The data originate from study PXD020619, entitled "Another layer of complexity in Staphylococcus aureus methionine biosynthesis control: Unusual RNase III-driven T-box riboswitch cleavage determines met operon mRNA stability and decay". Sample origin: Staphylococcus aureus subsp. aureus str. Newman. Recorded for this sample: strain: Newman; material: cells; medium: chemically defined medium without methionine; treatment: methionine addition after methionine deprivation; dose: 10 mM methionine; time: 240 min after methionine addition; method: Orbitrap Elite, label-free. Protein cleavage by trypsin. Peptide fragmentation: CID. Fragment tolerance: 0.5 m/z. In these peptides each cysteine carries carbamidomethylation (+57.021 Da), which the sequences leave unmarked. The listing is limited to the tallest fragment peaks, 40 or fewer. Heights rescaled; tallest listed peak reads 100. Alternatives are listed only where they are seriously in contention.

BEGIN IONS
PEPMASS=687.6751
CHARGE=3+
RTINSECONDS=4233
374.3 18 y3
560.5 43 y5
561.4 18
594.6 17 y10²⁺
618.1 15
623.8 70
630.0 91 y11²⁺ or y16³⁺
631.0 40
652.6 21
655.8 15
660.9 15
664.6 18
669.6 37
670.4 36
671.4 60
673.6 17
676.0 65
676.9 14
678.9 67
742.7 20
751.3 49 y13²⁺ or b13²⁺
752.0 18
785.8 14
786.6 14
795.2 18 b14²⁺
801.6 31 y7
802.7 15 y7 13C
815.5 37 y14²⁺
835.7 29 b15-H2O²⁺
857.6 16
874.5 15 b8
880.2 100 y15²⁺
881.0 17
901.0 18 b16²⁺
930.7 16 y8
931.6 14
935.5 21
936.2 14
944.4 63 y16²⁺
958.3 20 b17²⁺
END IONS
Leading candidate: SSQEENQAKEELQSVLNK
Estimated confidence: 0.99
Chemical formula: C84H141N25O35 | Share of listed intensity explained: 47% | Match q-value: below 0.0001 | From protein: Cell division protein DivIB (ftsQ, A0A0H3KCB3) | Location: 414-431 | Protein's organism: Staphylococcus aureus | Residues the ladder does not order: E5-A8, K9-E10, L12-Q13